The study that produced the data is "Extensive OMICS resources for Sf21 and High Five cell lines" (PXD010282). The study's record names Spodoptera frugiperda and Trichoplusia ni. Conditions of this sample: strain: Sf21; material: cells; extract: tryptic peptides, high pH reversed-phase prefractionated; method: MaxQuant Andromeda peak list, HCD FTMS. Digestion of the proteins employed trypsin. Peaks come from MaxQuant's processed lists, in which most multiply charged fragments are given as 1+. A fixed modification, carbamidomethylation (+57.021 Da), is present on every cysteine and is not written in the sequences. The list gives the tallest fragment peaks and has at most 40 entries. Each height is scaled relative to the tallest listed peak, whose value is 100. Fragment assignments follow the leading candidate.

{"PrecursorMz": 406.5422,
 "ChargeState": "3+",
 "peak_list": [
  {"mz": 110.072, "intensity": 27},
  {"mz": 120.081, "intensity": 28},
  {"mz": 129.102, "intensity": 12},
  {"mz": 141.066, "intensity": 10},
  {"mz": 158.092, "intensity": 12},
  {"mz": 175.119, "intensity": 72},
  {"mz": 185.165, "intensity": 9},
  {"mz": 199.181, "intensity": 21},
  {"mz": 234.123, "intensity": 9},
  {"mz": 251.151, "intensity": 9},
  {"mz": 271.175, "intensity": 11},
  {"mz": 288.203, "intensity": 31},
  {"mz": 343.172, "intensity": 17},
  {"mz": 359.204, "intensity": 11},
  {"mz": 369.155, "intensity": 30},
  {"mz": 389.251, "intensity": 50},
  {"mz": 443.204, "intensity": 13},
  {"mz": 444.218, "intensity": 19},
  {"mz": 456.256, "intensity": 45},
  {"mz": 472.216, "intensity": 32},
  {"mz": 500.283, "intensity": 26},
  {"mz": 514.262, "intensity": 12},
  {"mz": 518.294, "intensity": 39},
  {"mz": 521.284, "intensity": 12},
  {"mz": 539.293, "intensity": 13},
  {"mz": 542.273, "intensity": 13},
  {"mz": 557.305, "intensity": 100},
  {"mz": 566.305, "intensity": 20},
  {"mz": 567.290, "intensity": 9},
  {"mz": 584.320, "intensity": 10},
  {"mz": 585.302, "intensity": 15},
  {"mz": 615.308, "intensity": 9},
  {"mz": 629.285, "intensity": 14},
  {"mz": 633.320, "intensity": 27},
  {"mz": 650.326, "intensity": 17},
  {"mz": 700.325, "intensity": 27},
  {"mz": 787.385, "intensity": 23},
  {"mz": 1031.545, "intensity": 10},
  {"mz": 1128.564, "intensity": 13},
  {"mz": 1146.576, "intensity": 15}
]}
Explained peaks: 158.092 (y_1-NH3), 175.119 (y_1), 271.175 (y_2-NH3), 288.203 (y_2), 343.172 (b_3), 389.251 (y_3), 444.218 (a_4), 472.216 (b_4), 500.283 (y_4-H2O), 514.262 (internal DREL), 518.294 (y_4), 557.305 (a_5), 567.290 (b_5-H2O), 585.302 (b_5), 615.308 (y_5-H2O), 633.320 (y_5), 700.325 (b_6), 1031.545 (y_8), 1128.564 (y_9-H2O), 1146.576 (y_9)
Best match: ADRELDETLR
Chance of being right: 0.99
Modifications: none; Elemental formula: C49H84N16O20; Calculated mass: 1216.6048 Da; Precursor error: -0.0 ppm; Backbone bonds with an ion: 9 of 9; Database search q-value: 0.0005; Order taken from the database: none